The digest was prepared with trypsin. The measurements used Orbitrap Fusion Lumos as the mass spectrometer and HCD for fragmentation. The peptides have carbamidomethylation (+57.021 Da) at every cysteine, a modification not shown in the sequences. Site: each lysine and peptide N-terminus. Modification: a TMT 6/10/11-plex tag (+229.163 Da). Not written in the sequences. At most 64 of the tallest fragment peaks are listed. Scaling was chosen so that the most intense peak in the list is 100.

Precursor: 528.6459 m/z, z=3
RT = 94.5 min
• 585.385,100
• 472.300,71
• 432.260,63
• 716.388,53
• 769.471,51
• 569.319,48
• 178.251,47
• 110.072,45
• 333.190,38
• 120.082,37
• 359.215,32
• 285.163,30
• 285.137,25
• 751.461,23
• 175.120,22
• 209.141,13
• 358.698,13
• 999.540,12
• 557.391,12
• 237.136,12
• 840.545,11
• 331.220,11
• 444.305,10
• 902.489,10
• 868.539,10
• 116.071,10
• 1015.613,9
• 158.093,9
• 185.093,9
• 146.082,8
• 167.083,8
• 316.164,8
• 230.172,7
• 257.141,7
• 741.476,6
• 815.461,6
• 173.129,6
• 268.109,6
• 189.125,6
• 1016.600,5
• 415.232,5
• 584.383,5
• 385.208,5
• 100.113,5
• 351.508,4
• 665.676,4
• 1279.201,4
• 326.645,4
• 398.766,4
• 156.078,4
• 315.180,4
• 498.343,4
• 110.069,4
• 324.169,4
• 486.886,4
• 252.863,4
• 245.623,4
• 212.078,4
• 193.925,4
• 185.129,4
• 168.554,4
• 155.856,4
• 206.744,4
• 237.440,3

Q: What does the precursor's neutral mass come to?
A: (m/z − 1.00728) × 3 = 1582.916 Da.

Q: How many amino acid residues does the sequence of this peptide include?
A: Length: 12 residues.

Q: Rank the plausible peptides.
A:
- ELLPSVFHVSAR 99%

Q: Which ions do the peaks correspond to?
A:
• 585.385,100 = b3
• 472.300,71 = b2
• 432.260,63 = y4
• 716.388,53 = y6
• 769.471,51 = b5
• 569.319,48 = y5
• 178.251,47 = ?
• 110.072,45 = Imm-H
• 333.190,38 = y3
• 120.082,37 = Imm-F
• 359.215,32 = b1
• 285.163,30 = y5^2
• 285.137,25 = FH internal
• 751.461,23 = b5-18
• 175.120,22 = y1
• 209.141,13 = HV-28 internal
• 358.698,13 = y6^2
• 999.540,12 = y9
• 557.391,12 = a3
• 237.136,12 = HV internal
• 840.545,11 = a6
• 331.220,11 = a1
• 444.305,10 = a2
• 902.489,10 = y8
• 868.539,10 = b6
• 116.071,10 = ?
• 1015.613,9 = b7
• 158.093,9 = y1-17
• 185.093,9 = PS internal
• 146.082,8 = ?
• 167.083,8 = PS-18 internal
• 316.164,8 = y3-17
• 230.172,7 = whole tag
• 257.141,7 = FH-28 internal
• 741.476,6 = a5
• 815.461,6 = y7
• 173.129,6 = ?
• 268.109,6 = ?
• 189.125,6 = ?
• 1016.600,5 = ?
• 415.232,5 = y4-17
• 584.383,5 = ?
• 385.208,5 = ?
• 100.113,5 = ?
• 351.508,4 = ?
• 665.676,4 = ?
• 1279.201,4 = ?
• 326.645,4 = ?
• 398.766,4 = ?
• 156.078,4 = ?
• 315.180,4 = y3-18
• 498.343,4 = ?
• 110.069,4 = ?
• 324.169,4 = HVS internal
• 486.886,4 = ?
• 252.863,4 = ?
• 245.623,4 = ?
• 212.078,4 = ?
• 193.925,4 = ?
• 185.129,4 = ?
• 168.554,4 = ?
• 155.856,4 = ?
• 206.744,4 = ?
• 237.440,3 = ?

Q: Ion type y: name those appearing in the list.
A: y1, y3, y4, y5, y6, y7, y8 and y9.